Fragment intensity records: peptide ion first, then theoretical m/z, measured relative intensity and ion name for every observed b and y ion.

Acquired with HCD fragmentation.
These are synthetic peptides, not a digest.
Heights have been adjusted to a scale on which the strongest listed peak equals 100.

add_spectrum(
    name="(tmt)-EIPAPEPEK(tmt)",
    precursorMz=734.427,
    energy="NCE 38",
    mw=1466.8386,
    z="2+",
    MZ=np.array([359.2128, 376.2757, 414.7369, 472.2969, 498.7818, 505.3183, 555.3239, 569.3496, 602.3711, 640.3867, 731.4137, 828.4664, 866.4821, 899.5035, 996.5563, 1109.6404]),
    h=np.array([100, 21, 3, 53, 1, 3, 2, 7, 62, 12, 3, 33, 6, 6, 26, 3]),
    assignment=["b1", "y1", "y5^2", "b2", "y7^2", "y2", "y8^2", "b3", "y3", "b4", "y4", "y5", "b6", "y6", "y7", "y8"]
)

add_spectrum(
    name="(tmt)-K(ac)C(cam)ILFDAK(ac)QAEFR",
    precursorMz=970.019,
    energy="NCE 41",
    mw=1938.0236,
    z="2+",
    MZ=np.array([175.1190, 322.1874, 400.2757, 451.2299, 522.2671, 560.3064, 650.3256, 673.3904, 786.4745, 820.4312, 891.4683, 933.5429, 1006.4952, 1048.5698, 1119.6069, 1153.5636, 1266.6477]),
    h=np.array([73, 88, 100, 6, 12, 72, 8, 33, 21, 3, 46, 5, 4, 11, 4, 3, 3]),
    assignment=["y1", "y2", "b1", "y3", "y4", "b2", "y5", "b3", "b4", "y6", "y7", "b5", "y8", "b6", "b7", "y9", "y10"]
)

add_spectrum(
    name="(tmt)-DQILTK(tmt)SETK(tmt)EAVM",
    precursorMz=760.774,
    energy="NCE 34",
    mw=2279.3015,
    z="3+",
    MZ=np.array([150.0583, 345.1971, 473.2557, 579.3683, 586.3398, 622.8843, 687.4056, 699.4238, 737.9295, 740.9259, 791.4498, 800.4716, 806.4644, 847.9918, 904.5338, 907.5120, 968.5631, 1036.5546, 1123.5867]),
    h=np.array([5, 100, 71, 24, 53, 11, 24, 37, 11, 8, 16, 16, 11, 18, 18, 18, 16, 5, 16]),
    assignment=["y1", "b1", "b2", "b6^2", "b3", "b7^2", "b8^2", "b4", "b9^2", "y9^2", "y10^2", "b5", "y5", "y11^2", "y12^2", "y6", "y13^2", "y7", "y8"]
)

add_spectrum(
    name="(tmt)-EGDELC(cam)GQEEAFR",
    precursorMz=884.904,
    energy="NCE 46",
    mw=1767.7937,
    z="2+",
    MZ=np.array([175.1190, 322.1874, 359.2128, 393.2245, 416.2343, 522.2671, 531.2612, 651.3097, 660.3038, 773.3879, 779.3682, 836.3897, 933.4185, 990.4400, 996.4203, 1109.5044, 1118.4985, 1238.5470, 1410.5955]),
    h=np.array([82, 11, 27, 29, 10, 15, 100, 4, 91, 35, 2, 7, 12, 6, 4, 3, 4, 4, 1]),
    assignment=["y1", "y2", "b1", "y3", "b2", "y4", "b3", "y5", "b4", "b5", "y6", "y7", "b6", "b7", "y8", "y9", "b8", "y10", "y12"]
)

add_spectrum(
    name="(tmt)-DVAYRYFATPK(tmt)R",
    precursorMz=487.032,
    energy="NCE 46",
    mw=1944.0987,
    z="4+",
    MZ=np.array([175.1190, 315.2184, 345.1971, 365.7423, 401.2608, 417.7372, 444.2656, 474.7950, 499.2689, 515.3027, 534.3102, 556.3267, 572.8030, 591.0029, 608.3217, 629.4296, 658.8455, 678.3660, 801.5144]),
    h=np.array([85, 11, 100, 3, 15, 54, 82, 24, 21, 83, 20, 28, 25, 5, 15, 7, 3, 18, 3]),
    assignment=["y1", "y3^2", "b1", "y4^2", "y5^2", "b5^2", "b2", "y6^2", "b6^2", "b3", "y11^3", "y7^2", "b7^2", "b11^3", "b8^2", "y3", "b9^2", "b4", "y5"]
)

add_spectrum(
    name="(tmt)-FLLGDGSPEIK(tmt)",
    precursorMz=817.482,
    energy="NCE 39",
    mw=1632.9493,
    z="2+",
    MZ=np.array([376.2757, 377.2386, 489.3598, 490.3227, 603.4067, 618.4024, 660.4282, 715.4551, 775.4551, 802.4872, 832.4766, 859.5087, 919.5087, 974.5356, 1031.5570, 1144.6411, 1145.6040, 1257.7252, 1258.6881]),
    h=np.array([71, 100, 32, 65, 25, 2, 7, 38, 33, 6, 8, 25, 14, 4, 15, 7, 9, 4, 3]),
    assignment=["y1", "b1", "y2", "b2", "b3", "y3", "b4", "y4", "b5", "y5", "b6", "y6", "b7", "y7", "y8", "y9", "b9", "y10", "b10"]
)

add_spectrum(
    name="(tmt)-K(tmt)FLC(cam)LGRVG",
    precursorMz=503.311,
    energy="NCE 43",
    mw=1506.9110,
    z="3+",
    MZ=np.array([175.1077, 294.2177, 331.2088, 367.7519, 388.2303, 424.2939, 501.3144, 504.3093, 560.8513, 587.4281, 589.3620, 661.3450, 734.4965, 774.4291, 847.5806, 921.4975, 1007.6112]),
    h=np.array([26, 52, 7, 65, 24, 84, 23, 100, 19, 8, 34, 35, 3, 20, 2, 27, 3]),
    assignment=["y2", "b1^2", "y3", "b2^2", "y4", "b3^2", "y5", "b4^2", "b5^2", "b1", "b6^2", "y6", "b2", "y7", "b3", "y8", "b4"]
)

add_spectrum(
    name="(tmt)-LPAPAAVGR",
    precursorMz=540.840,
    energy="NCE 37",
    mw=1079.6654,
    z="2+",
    MZ=np.array([175.1190, 232.1404, 285.6715, 331.2088, 343.2543, 402.2459, 440.3070, 473.2831, 511.3441, 570.3358, 641.3729, 679.4340, 738.4257, 750.4711, 849.5396, 906.5610]),
    h=np.array([11, 3, 2, 2, 39, 2, 2, 2, 13, 11, 5, 7, 100, 13, 3, 4]),
    assignment=["y1", "y2", "y6^2", "y3", "b1", "y4", "b2", "y5", "b3", "y6", "y7", "b5", "y8", "b6", "b7", "b8"]
)

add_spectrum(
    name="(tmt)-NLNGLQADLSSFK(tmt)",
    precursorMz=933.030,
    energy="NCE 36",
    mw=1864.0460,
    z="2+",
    MZ=np.array([344.2131, 376.2757, 457.2972, 523.3442, 571.3401, 610.3762, 628.3616, 697.4082, 741.4457, 810.4922, 869.5042, 925.5192, 996.5563, 1055.5682, 1124.6149, 1168.6523, 1237.6990, 1255.6843, 1294.7205, 1408.7633, 1521.8474]),
    h=np.array([70, 100, 32, 28, 38, 28, 33, 29, 63, 46, 24, 18, 20, 35, 14, 7, 4, 4, 11, 6, 2]),
    assignment=["b1", "y1", "b2", "y2", "b3", "y3", "b4", "y4", "b5", "y5", "b6", "y6", "y7", "b8", "y8", "b9", "y9", "b10", "y10", "y11", "y12"]
)

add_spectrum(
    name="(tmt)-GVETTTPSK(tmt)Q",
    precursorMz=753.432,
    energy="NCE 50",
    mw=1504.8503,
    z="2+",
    MZ=np.array([147.0764, 287.1917, 386.2601, 504.3343, 515.3027, 591.3663, 616.3503, 688.4191, 717.3980, 789.4668, 818.4457]),
    h=np.array([3, 100, 48, 10, 60, 7, 33, 22, 17, 2, 4]),
    assignment=["y1", "b1", "b2", "y2", "b3", "y3", "b4", "y4", "b5", "y5", "b6"]
)

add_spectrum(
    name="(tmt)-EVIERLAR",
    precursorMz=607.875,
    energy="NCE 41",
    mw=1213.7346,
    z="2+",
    MZ=np.array([175.1190, 246.1561, 359.2128, 428.7581, 458.2812, 485.3002, 515.3412, 520.8187, 571.3653, 644.3839, 700.4079, 757.4679, 856.5090, 969.5930]),
    h=np.array([100, 9, 43, 37, 49, 5, 12, 9, 42, 3, 47, 6, 16, 4]),
    assignment=["y1", "y2", "b1", "b5^2", "b2", "b6^2", "y4", "b7^2", "b3", "y5", "b4", "y6", "b5", "b6"]
)

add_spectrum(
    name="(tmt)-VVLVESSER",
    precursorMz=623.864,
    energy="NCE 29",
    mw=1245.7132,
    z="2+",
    MZ=np.array([175.1190, 329.2386, 391.1936, 428.3070, 478.2256, 541.3911, 607.2682, 640.4595, 706.3366, 769.5021, 819.4207, 856.5341, 918.4891, 943.5662, 1072.6088]),
    h=np.array([100, 81, 3, 44, 67, 42, 15, 41, 27, 75, 42, 15, 95, 14, 49]),
    assignment=["y1", "b1", "y3", "b2", "y4", "b3", "y5", "b4", "y6", "b5", "y7", "b6", "y8", "b7", "b8"]
)

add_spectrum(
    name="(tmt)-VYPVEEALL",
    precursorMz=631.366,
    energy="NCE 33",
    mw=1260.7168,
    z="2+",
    MZ=np.array([132.1019, 245.1860, 329.2386, 492.3019, 589.3547, 688.4232, 817.4657, 946.5083, 1017.5454, 1130.6295]),
    h=np.array([3, 26, 7, 48, 5, 100, 85, 56, 83, 5]),
    assignment=["y1", "y2", "b1", "b2", "b3", "b4", "b5", "b6", "b7", "b8"]
)